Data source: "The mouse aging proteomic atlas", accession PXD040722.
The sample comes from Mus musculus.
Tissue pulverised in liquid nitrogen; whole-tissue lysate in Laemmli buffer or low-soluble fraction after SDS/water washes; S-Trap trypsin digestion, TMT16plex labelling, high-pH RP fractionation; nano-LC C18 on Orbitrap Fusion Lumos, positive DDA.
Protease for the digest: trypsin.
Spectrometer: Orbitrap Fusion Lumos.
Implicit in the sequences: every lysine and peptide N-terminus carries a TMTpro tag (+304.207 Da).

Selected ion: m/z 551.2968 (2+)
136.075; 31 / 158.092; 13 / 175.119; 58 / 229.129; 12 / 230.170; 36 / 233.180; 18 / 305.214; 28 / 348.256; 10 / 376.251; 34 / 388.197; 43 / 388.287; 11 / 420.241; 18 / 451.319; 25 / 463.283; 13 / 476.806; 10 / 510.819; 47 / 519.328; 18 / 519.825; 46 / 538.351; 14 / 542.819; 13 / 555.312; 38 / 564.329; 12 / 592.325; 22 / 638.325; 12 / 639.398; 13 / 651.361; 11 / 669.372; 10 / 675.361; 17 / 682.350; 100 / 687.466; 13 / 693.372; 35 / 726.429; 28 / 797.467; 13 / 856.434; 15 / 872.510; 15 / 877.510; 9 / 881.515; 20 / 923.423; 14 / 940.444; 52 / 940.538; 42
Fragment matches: 175.119 is y(1) | 682.350 is y(6) | 420.241 is b(1) | 592.325 is b(3) | 693.372 is b(4) | 856.434 is b(5) | 158.092 is y(1)-NH3 | 229.129 is y(2)-NH3 | 675.361 is b(4)-H2O | 564.329 is a(3) | 136.075 is imm. Y | 305.214 is tag ion
Ranked matches:
- DTATYAR, probability 99%
Chemical formula: C41[13C]7H77N11[15N]2O16 | Calculated monoisotopic mass: 1100.5787 Da | Intensity explained: 36% | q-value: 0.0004 | Species: Mus musculus | Neutral mass: 1100.579 Da